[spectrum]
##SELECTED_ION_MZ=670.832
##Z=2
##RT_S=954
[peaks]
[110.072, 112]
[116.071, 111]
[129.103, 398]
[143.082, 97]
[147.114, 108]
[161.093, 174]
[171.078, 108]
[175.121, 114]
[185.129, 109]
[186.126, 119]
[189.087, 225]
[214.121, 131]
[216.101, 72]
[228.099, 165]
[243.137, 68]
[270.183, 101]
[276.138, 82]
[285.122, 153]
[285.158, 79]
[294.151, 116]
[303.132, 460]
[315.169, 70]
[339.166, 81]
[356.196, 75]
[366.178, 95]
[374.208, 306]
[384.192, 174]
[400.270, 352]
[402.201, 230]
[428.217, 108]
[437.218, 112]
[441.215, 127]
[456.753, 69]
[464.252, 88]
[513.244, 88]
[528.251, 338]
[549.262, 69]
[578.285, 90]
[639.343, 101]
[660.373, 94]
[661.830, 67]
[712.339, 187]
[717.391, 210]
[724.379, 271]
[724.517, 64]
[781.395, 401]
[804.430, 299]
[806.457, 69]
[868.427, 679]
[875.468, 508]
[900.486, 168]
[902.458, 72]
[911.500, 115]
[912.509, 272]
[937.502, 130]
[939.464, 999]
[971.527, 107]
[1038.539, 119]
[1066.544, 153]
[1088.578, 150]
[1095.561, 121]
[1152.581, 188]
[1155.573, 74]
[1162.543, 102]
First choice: STGGVASGPVSFM[Oxidation]K
Match probability: 99%
Modifications: oxidation on M13 | Molecular formula: C57H93N15O20S | Calculated mass: 1339.6442 Da | Cleavages seen: 11 of 13 | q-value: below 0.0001 | Protein match: Ribonucleoside-diphosphate reductase (DEACI_0682, A0A8S0VVS0) | Taxon: Acididesulfobacillus acetoxydans | Precursor neutral mass: 1339.649 Da | Residues whose order the peaks leave open: S1-T2, P9-V10
Fragment ions: y1-18 (129.103), y1 (147.114), a2 (161.093), b2-18 (171.078), b2 (189.087), internal GGV (214.121), internal TGG (216.101), b3-18 (228.099), y2-18 (276.138), b4-18 (285.122), internal GGVA (285.158), y2 (294.151), b4 (303.132), internal TGGV (315.169), a5 (374.208), b5-18 (384.192), b5 (402.201), y3 (441.215), y4-64 (464.252), y4 (528.251), y6-64 (660.373), prec-18^2 (661.830), y6 (724.379), y7 (781.395), y8-64 (804.430), y8 (868.427), y9-64 (875.468), y9 (939.464), y10 (1038.539), y12-64 (1088.578), y11 (1095.561), y12 (1152.581)

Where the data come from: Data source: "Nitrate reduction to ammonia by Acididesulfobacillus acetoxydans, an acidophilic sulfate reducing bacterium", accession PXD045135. Source organism: Acididesulfobacillus acetoxydans. Experimental condition: strain: DSM 29876; material: cells; medium: anoxic basal medium with glycerol and yeast extract; time: mid-exponential phase; treatment: nitrate as electron acceptor (20 mM nitrate). The peptides result from digestion with trypsin. How were the spectra acquired? On Orbitrap Exploris 480, using HCD.